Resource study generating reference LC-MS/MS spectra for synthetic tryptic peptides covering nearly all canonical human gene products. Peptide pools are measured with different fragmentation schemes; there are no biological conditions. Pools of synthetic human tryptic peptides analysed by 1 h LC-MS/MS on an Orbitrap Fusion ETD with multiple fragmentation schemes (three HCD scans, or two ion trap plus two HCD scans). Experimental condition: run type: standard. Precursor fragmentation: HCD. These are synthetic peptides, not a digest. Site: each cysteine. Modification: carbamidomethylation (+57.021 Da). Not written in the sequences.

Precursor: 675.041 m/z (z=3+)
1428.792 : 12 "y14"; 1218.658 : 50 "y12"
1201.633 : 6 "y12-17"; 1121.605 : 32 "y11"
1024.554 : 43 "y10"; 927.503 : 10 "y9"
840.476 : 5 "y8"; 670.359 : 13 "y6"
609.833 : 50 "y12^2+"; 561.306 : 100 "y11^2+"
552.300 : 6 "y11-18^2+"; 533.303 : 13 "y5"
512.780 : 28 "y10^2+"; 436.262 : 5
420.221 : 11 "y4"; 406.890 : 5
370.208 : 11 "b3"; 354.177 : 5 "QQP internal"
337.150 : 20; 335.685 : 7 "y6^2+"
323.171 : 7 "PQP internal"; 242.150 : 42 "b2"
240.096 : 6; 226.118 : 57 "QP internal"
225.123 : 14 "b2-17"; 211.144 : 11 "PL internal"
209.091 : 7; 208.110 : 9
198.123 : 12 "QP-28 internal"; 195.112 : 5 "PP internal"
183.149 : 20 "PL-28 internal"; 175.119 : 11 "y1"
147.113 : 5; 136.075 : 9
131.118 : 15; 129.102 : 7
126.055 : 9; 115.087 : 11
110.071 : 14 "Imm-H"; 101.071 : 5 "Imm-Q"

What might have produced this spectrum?
LQQPQPLPPPSGIHLSASR
Reliability: 99%
Alternatives: none in contention

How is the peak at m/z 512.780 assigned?
m/z 512.780 is labelled y10^2+, which refers to the last 10 residues (PSGIHLSASR), charge 2+.

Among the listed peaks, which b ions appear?
b2 and b3.

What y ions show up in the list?
y1, y4, y5, y6, y8, y9, y10, y11, y12 and y14.